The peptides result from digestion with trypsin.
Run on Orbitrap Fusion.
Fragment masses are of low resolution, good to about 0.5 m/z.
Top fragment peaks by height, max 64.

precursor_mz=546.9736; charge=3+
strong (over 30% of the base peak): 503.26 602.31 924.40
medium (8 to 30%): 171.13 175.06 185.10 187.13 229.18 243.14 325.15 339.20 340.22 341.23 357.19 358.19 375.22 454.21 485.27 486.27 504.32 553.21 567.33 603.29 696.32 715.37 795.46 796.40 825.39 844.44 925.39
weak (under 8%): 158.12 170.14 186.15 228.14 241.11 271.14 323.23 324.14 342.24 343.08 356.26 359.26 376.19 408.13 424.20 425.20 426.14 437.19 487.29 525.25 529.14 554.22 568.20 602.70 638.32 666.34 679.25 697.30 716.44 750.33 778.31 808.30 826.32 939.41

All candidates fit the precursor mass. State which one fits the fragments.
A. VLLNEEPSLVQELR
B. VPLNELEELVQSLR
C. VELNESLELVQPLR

B, that is, VPLNELEELVQSLR.

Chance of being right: 99%
Fragment annotation:
ion	m/z
y1	175.06
y3	375.22
y4	503.26
y5	602.31
y6	715.37
y7	844.44
b4	424.20
b5	553.21
b6	666.34
b7	795.46
b8	924.40
y1-NH3	158.12
y2-NH3	271.14
y3-H2O	357.19
y4-H2O	485.27
y4-NH3	486.27
b7-NH3	778.31
a5	525.25
a6	638.32
y3 iso1	376.19
y4 iso1	504.32
b5 iso1	554.22
y6 iso1	716.44
b7 iso1	796.40
b8 iso1	925.39